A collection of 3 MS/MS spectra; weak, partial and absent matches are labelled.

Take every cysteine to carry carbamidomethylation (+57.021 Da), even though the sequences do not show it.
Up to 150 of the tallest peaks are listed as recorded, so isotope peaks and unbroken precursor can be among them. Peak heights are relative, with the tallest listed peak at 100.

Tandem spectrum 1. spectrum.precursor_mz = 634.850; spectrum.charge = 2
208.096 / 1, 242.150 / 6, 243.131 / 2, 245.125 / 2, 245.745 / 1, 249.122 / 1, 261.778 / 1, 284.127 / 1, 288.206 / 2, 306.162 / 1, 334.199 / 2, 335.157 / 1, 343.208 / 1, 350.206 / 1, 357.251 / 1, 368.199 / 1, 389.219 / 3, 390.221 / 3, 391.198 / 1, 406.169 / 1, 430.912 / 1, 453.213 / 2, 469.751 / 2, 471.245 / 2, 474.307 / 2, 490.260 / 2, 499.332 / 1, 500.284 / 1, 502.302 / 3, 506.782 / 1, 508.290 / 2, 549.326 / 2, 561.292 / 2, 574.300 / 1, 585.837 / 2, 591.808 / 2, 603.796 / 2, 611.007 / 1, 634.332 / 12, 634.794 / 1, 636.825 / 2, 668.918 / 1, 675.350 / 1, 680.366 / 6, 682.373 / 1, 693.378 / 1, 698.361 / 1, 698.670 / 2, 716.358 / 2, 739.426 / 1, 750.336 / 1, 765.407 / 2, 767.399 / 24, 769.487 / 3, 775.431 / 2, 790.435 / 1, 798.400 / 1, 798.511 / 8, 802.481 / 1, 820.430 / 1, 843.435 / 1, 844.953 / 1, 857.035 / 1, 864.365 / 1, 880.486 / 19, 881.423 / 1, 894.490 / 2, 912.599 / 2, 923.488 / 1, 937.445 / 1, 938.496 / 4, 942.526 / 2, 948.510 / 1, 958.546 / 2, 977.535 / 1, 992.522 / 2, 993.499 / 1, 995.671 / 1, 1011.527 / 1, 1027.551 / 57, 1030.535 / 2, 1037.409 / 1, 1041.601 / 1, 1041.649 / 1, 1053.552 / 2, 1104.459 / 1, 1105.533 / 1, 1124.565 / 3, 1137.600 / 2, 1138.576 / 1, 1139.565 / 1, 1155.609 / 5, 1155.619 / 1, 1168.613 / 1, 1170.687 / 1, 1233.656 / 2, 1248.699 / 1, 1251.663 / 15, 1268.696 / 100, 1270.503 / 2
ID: IQFLSMSTK(+86.04)K
Assignment confidence: likely, 70%
Lower-ranked matches: IQFLSMSTKK(+86.04) - long shot, 20%
Ions assigned (top candidate): precursor 1268.696 | y8 1027.551 | y6 767.399 | y7 880.486 | y5 680.366 | b2 242.150 | y9 1155.609 | b4 502.302 | b3 389.219 | a4 474.307 | y4 549.326 | y9-H2O 1137.600 | y9-NH3 1138.576

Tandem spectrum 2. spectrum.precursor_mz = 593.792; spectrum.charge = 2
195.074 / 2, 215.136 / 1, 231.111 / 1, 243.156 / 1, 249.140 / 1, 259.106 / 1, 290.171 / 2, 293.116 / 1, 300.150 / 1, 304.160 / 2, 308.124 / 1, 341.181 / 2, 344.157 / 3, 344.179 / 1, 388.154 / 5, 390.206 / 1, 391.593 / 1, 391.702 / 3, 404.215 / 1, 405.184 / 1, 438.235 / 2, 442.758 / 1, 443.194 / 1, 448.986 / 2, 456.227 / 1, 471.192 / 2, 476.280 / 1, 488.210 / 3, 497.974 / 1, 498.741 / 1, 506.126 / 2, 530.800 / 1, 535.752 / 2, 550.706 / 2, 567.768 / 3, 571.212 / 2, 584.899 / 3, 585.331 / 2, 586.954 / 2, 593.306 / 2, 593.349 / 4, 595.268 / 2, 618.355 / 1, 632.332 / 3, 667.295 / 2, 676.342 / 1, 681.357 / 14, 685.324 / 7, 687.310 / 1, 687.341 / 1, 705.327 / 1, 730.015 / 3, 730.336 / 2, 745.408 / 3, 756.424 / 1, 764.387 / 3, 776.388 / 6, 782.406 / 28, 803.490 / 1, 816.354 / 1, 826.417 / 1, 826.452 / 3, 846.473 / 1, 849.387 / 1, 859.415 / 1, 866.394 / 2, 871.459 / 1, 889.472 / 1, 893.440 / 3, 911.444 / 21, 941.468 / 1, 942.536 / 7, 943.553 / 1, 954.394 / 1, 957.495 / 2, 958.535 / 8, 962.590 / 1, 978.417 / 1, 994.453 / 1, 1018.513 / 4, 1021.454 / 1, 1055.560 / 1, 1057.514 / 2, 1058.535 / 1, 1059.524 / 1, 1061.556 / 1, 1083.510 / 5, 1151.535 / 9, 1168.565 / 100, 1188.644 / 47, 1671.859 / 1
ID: QFETK(+86.04)YER
Assignment confidence: likely, 80%
Lower-ranked matches: other - long shot, 20%
Ions assigned: y5 782.406 | y6 911.444 | y4 681.357 | b3-NH3 388.154 | y6-H2O 893.440 | y5-H2O 764.387 | y5++ 391.702 | b4-H2O 488.210 | b6-NH3 866.394 | y4++ 341.181 | y2 304.160 | b7-H2O 994.453 | y6++ 456.227 | b3 405.184 | y7 1058.535 | b2-NH3 259.106

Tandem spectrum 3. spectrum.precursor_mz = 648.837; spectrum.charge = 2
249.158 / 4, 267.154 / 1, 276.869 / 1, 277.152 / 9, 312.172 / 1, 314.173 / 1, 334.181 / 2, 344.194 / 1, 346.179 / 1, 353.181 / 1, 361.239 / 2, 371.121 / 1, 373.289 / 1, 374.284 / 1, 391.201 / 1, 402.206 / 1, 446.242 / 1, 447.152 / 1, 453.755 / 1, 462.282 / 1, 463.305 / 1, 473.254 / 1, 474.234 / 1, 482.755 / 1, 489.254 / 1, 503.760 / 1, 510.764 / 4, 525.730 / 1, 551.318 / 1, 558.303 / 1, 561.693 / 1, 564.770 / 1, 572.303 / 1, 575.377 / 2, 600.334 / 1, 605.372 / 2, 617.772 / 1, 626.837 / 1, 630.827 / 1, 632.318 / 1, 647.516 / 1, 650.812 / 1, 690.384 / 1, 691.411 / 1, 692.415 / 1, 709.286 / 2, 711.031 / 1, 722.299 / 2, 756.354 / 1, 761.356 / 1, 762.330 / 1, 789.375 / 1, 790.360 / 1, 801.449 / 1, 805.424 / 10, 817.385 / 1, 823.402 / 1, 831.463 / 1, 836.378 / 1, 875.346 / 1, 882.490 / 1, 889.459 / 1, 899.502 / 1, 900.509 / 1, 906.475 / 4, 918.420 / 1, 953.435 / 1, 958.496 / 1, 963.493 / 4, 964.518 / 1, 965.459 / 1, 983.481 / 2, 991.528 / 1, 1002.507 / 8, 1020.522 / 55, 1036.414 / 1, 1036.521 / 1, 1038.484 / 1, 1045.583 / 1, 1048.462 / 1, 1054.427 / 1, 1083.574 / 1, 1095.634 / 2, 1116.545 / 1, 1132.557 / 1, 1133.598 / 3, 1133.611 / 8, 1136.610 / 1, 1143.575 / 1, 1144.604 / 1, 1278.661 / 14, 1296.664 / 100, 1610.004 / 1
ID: YLGGTDDLTK(+86.04)K
Assignment confidence: very likely, 85%
Lower-ranked matches: other - long shot, 15%
Explained intensity: 75% | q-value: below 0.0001
Ions assigned: precursor 1296.664 | y9 1020.522 | y6 805.424 | b2 277.152 | y10 1133.611 | y9-H2O 1002.507 | y8 963.493 | a2 249.158 | y7 906.475 | y9++ 510.764 | y4 575.377 | b3 334.181 | b7 722.299 | y2 361.239 | y10-H2O++ 558.303 | b5-H2O 474.234 | y8-H2O++ 473.254 | b9-H2O 918.420 | b4 391.201 | b8-H2O 817.385 | y7-NH3 889.459 | b10-H2O 1132.557

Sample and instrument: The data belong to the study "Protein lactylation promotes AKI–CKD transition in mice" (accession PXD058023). The sample analysed here came from Mus musculus. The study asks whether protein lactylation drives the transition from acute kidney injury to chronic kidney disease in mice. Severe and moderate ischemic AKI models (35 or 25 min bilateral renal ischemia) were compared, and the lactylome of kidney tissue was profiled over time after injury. The digest was prepared with trypsin. MS instrument: timsTOF Pro. These are deconvoluted peaks, so an ion of higher charge, the precursor included, can appear at its 1+ m/z.